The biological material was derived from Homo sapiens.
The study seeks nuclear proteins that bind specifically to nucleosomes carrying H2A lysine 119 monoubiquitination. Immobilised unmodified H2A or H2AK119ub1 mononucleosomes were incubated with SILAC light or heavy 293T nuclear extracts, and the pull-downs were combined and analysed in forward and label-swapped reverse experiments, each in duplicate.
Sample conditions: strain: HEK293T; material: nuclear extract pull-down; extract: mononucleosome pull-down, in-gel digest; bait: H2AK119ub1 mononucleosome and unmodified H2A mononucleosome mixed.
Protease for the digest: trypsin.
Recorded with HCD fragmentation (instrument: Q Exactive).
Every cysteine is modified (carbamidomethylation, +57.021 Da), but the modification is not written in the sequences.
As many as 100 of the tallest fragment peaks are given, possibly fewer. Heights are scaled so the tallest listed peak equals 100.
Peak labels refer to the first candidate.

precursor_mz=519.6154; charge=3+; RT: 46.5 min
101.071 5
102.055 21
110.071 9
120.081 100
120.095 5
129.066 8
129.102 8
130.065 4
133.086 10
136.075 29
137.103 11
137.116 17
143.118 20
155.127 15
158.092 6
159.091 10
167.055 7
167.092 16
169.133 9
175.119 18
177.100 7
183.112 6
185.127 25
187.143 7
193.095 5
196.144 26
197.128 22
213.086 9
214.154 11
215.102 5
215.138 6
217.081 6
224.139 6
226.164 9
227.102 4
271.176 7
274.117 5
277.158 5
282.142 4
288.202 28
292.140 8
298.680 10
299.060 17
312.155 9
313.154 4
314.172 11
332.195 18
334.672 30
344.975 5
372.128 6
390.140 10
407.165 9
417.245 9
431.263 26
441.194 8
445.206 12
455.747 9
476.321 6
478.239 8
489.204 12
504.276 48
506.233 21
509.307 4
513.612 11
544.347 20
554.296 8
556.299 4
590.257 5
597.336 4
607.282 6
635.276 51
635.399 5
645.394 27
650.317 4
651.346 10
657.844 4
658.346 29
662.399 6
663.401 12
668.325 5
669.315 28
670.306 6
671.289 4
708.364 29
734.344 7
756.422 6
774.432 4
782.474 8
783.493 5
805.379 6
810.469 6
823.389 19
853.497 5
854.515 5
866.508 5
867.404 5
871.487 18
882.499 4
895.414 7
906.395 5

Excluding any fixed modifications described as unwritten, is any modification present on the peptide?
Yes: a heavy SILAC label on R4 and a heavy SILAC label on R12.

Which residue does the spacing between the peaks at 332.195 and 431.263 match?
A difference of 99.068 is observed; it matches valine (V), residue mass 99.068.

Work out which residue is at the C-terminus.
Arginine, R.

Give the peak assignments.
- y1, 185.127
- y2, 332.195
- y3, 431.263
- y4, 544.347
- y5, 645.394
- y6, 774.432
- y7, 871.487
- y10(2+), 658.346
- y6-H2O, 756.422
- b2-H2O, 224.139
- b4-NH3, 554.296
- b4-H2O(2+), 277.158
- b5-NH3, 669.315
- b5-H2O(2+), 334.672
- b7-NH3, 895.414
- a1, 101.071
- a2, 214.154
- parent-H2O(3+), 513.612
- int. YR(+10.01)D, 445.206
- E immonium, 102.055
- F immonium, 120.081
- Y immonium, 136.075

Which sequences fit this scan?
QIYR(+10.01)DPETLVFR(+10.01) (high)

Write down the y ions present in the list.
y1, y2, y3, y4, y5, y6, y7 and y10.